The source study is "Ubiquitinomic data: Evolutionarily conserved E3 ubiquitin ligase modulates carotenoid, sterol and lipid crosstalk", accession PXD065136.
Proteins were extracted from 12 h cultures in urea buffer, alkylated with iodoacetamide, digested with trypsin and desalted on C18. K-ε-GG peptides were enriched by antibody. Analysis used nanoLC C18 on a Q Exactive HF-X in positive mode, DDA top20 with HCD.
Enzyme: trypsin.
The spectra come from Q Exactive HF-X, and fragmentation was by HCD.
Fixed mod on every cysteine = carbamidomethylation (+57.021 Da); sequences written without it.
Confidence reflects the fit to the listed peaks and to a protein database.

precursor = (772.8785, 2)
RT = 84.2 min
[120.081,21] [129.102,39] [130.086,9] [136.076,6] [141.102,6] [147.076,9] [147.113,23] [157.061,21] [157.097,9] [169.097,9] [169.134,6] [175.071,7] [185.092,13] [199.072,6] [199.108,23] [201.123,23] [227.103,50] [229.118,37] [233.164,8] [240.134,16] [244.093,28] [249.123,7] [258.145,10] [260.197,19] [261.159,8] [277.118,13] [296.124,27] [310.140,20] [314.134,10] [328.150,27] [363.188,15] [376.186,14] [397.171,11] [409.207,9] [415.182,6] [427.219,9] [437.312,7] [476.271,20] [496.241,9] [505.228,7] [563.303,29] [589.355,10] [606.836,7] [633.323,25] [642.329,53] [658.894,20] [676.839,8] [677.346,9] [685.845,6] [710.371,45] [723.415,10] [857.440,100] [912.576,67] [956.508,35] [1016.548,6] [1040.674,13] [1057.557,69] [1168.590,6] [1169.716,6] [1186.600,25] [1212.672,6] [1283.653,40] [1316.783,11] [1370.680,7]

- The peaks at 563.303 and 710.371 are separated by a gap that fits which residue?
  Observed difference: 147.068. Matching residue: phenylalanine (F). Residue mass: 147.068.

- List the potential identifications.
  SSSPETVFFSSELK - 0.99

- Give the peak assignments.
  120.081 Imm-F | 129.102 y1-H2O | 130.086 y1-NH3 | 147.076 a2 | 147.113 y1 | 157.061 b2-H2O | 157.097 internal SP-CO | 175.071 b2 | 185.092 internal SP | 199.108 internal PE-CO | 201.123 internal TV | 227.103 internal PE | 244.093 b3-H2O | 260.197 y2 | 296.124 internal SPE-H2O | 310.140 internal PET-H2O | 314.134 internal SPE | 328.150 internal PET | 415.182 internal SPET | 427.219 internal PETV | 476.271 y4 | 563.303 y5 | 633.323 y11-H2O(2+) | 642.329 y11(2+) | 676.839 y12-H2O(2+) | 677.346 y12-H2O(2+) M+1 | 685.845 y12(2+) | 710.371 y6 | 857.440 y7 | 956.508 y8 | 1057.557 y9 | 1168.590 y10-H2O | 1186.600 y10 | 1283.653 y11 | 1370.680 y12

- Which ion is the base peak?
  The peak at m/z 857.440 comes from y7, that is, the last 7 residues (FFSSELK), charge 1+.

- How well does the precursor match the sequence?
  The m/z should be 772.8776 in theory, so the error is +1.2 ppm.

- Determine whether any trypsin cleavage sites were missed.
  Missed sites: 0.

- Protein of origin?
  asparagine synthase (glutamine-hydrolyzing) (A0A0F7SJB0), residues 155 to 168.